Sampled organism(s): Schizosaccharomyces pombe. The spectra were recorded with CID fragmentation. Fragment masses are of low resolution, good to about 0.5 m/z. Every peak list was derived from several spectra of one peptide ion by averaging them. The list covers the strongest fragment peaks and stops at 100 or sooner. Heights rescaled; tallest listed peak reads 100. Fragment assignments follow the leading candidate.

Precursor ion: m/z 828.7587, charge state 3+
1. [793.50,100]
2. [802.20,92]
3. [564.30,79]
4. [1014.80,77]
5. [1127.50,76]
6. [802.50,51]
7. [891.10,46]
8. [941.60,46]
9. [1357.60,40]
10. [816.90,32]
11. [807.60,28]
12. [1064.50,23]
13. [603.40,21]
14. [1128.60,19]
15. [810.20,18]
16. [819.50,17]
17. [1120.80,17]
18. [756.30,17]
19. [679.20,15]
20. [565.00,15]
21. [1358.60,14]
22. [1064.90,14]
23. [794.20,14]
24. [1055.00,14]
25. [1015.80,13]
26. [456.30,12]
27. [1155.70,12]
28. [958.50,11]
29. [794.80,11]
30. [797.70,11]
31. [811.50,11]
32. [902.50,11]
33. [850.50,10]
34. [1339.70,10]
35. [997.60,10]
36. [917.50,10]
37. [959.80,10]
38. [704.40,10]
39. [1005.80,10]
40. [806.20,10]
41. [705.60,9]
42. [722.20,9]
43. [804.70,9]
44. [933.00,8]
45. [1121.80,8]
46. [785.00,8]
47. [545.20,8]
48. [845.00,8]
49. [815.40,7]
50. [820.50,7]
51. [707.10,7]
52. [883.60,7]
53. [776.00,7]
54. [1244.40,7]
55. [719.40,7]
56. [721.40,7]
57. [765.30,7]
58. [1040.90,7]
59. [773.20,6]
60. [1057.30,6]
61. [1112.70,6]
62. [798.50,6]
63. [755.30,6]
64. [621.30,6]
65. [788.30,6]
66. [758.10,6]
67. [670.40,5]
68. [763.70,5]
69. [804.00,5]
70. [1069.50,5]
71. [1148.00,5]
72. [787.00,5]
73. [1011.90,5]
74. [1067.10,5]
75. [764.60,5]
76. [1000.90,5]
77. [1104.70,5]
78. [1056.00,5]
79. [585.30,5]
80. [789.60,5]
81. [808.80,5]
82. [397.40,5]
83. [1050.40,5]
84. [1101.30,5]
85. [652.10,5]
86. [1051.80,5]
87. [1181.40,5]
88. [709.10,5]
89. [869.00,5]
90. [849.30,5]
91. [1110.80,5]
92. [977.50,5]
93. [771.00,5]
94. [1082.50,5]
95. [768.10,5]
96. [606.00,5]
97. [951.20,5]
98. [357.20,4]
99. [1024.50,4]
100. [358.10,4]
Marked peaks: [(545.20, "y4"), (802.20, "y6"), (917.50, "y7"), (1127.50, "y9"), (564.30, "y9^2"), (891.10, "y16^2"), (941.60, "y17^2"), (1014.80, "y18^2"), (1064.50, "y19^2"), (357.20, "b3"), (456.30, "b4"), (603.40, "b5"), (704.40, "b6"), (1357.60, "b13"), (679.20, "b13^2"), (1155.70, "b21^2"), (1339.70, "b13-18"), (1128.60, "y9 isotope"), (1358.60, "b13 isotope")]
Proposed sequence: DQLVFTPSALDGIPLDQEEIQR
How sure: firm
Competing matches: none found
Chemical formula: C109H174N28O38; Theoretical neutral mass: 2483.2544 Da; Explained intensity: 44%; Protein's organism: Schizosaccharomyces pombe